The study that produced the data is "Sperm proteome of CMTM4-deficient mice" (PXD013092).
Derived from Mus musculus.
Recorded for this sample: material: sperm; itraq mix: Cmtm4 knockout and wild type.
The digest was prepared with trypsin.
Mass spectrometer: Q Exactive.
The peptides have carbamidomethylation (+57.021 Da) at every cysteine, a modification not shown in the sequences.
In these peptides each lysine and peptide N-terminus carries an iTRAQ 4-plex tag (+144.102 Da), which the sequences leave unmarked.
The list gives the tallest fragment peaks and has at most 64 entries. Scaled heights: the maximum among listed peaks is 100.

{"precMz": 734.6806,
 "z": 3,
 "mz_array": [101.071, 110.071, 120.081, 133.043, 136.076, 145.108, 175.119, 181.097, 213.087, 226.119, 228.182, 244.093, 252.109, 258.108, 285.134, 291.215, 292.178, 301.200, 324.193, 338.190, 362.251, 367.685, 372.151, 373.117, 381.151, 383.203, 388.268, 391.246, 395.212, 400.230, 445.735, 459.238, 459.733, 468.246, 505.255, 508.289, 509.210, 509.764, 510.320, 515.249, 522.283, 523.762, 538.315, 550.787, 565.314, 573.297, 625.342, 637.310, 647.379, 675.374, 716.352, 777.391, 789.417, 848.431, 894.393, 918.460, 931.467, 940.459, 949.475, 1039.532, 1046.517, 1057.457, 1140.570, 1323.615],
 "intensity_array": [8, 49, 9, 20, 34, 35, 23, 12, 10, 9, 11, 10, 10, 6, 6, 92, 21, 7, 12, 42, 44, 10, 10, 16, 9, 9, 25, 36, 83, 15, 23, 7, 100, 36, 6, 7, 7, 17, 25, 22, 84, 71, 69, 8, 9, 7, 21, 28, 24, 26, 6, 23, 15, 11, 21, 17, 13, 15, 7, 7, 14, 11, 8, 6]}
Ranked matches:
#1 FVFHNEQVYCPDCAK (99%)
Formula: C93[13C]6H144N24[15N]2O27S2; Mass error: -3.5 ppm; Explained intensity: 77%; Bond coverage: 14 of 14; Protein match: Four and a half LIM domains protein 1 (Fhl1, P97447); Taxon: Mus musculus; Precursor neutral mass: 2201.020 Da; Stretches of unproven order: none
Fragment assignments: 291.22: y1, 362.25: y2, 522.28: y3, 637.31: y4, 367.69: y5^2, 894.39: y6, 1057.46: y7, 292.18: b1, 391.25: b2, 538.32: b3, 675.37: b4, 338.19: b4^2, 789.42: b5, 395.21: b5^2, 918.46: b6, 459.73: b6^2, 1046.52: b7, 523.76: b7^2, 573.30: b8^2, 505.26: y3-NH3, 716.35: y5-H2O, 515.25: b7-NH3^2, 510.32: a3, 647.38: a4, 213.09: int(PD), 244.09: int(NE), 252.11: int(HN), 258.11: int(EQ), 285.13: int(FH), 372.15: int(NEQ), 373.12: int(CPD), 381.15: int(HNE), 509.21: int(HNEQ), 101.07: Imm-Q, 110.07: Imm-H, 120.08: Imm-F, 133.04: Imm-C(cam), 136.08: Imm-Y, 145.11: cleaved tag